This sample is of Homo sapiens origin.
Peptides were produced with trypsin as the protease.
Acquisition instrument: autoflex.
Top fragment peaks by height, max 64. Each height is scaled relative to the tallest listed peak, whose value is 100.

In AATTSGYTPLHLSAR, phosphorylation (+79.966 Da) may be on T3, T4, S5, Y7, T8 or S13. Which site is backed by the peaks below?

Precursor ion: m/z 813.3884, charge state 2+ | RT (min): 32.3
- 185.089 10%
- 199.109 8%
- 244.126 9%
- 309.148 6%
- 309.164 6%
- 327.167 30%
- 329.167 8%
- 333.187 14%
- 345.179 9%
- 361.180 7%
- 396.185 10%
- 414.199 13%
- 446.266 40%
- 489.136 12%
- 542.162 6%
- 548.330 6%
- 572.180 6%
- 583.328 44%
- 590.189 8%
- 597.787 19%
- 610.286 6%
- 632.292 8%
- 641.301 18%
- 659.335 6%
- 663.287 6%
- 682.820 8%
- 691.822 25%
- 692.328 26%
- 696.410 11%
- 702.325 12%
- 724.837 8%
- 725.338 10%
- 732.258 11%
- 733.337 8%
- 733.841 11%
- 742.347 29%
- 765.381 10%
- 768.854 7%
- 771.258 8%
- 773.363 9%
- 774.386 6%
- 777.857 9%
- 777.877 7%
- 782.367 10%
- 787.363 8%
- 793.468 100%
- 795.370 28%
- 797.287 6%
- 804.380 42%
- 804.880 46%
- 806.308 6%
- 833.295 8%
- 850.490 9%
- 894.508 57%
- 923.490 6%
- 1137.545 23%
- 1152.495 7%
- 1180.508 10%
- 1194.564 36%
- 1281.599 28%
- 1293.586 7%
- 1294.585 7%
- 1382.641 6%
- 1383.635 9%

With the modification at Y7, the peptide reads AATTSGY[Phospho]TPLHLSAR. Localization to Y7 is in line with b7 at 732.258 and y8 at 894.508; localization to T8 is not. On the basis of y10²⁺ at 597.787, y9 at 1137.545 and y10 at 1194.564, the site that fits is Y7, not S5. When tested against y9 at 1137.545, y10 at 1194.564 and y11 at 1281.599, the placement at Y7 holds and the placement at T4 does not.

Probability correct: 99%
Ion assignments:
199.109  int. TP
244.126  b3
327.167  b4-H2O
333.187  y3
345.179  b4
414.199  b5-H2O
446.266  y4
489.136  int. TSGY[Phospho]
583.328  y5
597.787  y10²⁺
632.292  y11-H2O²⁺
641.301  y11²⁺
682.820  y12-H2O²⁺
691.822  y12²⁺
692.328  y12²⁺ isotope
696.410  y6
732.258  b7
733.337  y13-H2O²⁺
733.841  y13-NH3²⁺
742.347  y13²⁺
768.854  y14-H2O²⁺
777.877  y14²⁺
793.468  y7
804.380  precursor-H2O²⁺
804.880  precursor-NH3²⁺
833.295  b8
894.508  y8
1137.545  y9
1180.508  b11
1194.564  y10
1281.599  y11
1293.586  b12
1294.585  b12 isotope
1382.641  y12
1383.635  y12 isotope